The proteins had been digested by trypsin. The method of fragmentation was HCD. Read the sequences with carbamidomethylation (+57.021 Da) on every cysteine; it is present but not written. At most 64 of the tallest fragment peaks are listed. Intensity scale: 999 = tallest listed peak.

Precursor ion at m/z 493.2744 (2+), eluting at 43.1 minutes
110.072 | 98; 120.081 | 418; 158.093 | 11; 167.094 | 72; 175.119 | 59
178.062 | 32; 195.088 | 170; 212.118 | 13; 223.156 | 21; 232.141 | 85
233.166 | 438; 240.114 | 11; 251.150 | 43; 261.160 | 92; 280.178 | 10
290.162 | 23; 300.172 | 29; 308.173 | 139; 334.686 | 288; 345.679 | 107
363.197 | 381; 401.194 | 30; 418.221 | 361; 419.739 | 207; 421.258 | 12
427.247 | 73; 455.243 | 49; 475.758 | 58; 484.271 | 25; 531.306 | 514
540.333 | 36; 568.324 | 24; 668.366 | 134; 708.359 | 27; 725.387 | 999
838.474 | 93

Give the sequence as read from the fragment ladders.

In neutral form, the 2+ precursor at m/z 493.2744 has a mass of 984.534 Da.

y ladder as read from the C-terminus, with water plus a proton (19.018) as the base:
y1 175.119: +156.101 = R
y2 232.141: +57.022 = G
y3 418.221: +186.080 = W
y4 531.306: +113.085 = L/I
y5 668.366: +137.060 = H
y6 725.387: +57.021 = G
y7 838.474: +113.087 = L/I
Intact peptide (MH+) less the final y ion: 147.07 = F

From the N-terminus, the b series, with one proton (1.007) as its origin:
b2 261.160: +260.153 = a gap, perhaps F + L/I
b4 455.243: +194.083 = a gap, perhaps G + H
b5 568.324: +113.081 = L/I
The whole peptide (MH+ - H2O) lies 399.21 above the last b ion, matching residues left unassigned

The peptide that matches is FLGHLWGR, with a calculated mass of 984.529 Da. The steps do not tell L from I, so the letters chosen there are not shown by the ladders.

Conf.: 0.99
Explained peaks:
| m/z | ion |
|---|---|
| 175.119 | y1 |
| 232.141 | y2 |
| 418.221 | y3 |
| 531.306 | y4 |
| 668.366 | y5 |
| 334.686 | y5^2 |
| 725.387 | y6 |
| 363.197 | y6^2 |
| 838.474 | y7 |
| 419.739 | y7^2 |
| 261.160 | b2 |
| 455.243 | b4 |
| 568.324 | b5 |
| 158.093 | y1-NH3 |
| 401.194 | y3-NH3 |
| 708.359 | y6-NH3 |
| 300.172 | b3-H2O |
| 233.166 | a2 |
| 427.247 | a4 |
| 540.333 | a5 |
| 484.271 | prec-H2O^2 |
| 167.094 | internal GH-CO |
| 195.088 | internal GH |
| 223.156 | internal HL-CO |
| 251.150 | internal HL |
| 308.173 | internal LGH |
| 421.258 | internal LGHL |
| 110.072 | immonium H |
| 120.081 | immonium F |